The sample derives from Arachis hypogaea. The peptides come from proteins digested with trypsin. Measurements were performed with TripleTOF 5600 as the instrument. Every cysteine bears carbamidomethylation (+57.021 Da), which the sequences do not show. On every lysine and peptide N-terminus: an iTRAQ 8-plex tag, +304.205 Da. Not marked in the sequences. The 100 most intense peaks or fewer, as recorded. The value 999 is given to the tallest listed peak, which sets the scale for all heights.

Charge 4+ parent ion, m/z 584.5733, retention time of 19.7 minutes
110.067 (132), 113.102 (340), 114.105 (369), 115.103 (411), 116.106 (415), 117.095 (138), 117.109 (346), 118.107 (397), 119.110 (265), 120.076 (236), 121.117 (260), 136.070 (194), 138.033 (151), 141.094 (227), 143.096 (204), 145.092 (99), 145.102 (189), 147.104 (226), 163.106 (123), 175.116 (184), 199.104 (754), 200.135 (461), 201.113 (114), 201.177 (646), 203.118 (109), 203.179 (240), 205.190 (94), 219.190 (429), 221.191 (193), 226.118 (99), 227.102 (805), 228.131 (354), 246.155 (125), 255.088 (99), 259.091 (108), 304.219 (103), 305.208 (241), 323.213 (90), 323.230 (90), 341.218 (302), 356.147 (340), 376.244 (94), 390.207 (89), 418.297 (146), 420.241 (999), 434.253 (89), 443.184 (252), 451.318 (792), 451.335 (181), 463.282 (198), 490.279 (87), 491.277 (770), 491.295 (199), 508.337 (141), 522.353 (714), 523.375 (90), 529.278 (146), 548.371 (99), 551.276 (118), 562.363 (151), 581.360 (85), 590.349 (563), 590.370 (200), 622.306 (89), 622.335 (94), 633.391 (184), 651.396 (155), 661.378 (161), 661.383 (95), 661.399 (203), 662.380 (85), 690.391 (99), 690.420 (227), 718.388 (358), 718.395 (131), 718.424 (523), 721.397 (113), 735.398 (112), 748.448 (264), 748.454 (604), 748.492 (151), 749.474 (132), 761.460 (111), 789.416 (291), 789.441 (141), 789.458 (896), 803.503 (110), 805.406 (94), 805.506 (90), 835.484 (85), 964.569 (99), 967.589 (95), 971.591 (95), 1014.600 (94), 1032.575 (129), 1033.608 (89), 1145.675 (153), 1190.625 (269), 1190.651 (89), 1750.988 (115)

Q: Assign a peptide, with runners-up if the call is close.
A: DAVAGAVSGLPEESPEAK
Certainty: very high
Other possibilities: n/a

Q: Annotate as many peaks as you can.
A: [(451.318, "y1 +K"), (522.353, "y2 +A"), (651.396, "y3 +E"), (748.448, "y4 +P"), (835.484, "y5 +S"), (1190.625, "y8 +PEE"), (420.241, "b1 +D"), (491.277, "b2 +A"), (590.349, "b3 +V"), (661.383, "b4 +A"), (718.395, "b5 +G"), (789.441, "b6 +A"), (1032.575, "b9 +VSG"), (633.391, "y3-18"), (463.282, "a2"), (356.147, "internal-PEE"), (113.102, "reporter"), (114.105, "reporter"), (115.103, "reporter"), (116.106, "reporter"), (117.109, "reporter"), (118.107, "reporter"), (119.110, "reporter"), (121.117, "reporter")]

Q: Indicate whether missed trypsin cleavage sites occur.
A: Zero.

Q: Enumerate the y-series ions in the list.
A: y1, y2, y3, y4, y5 and y8.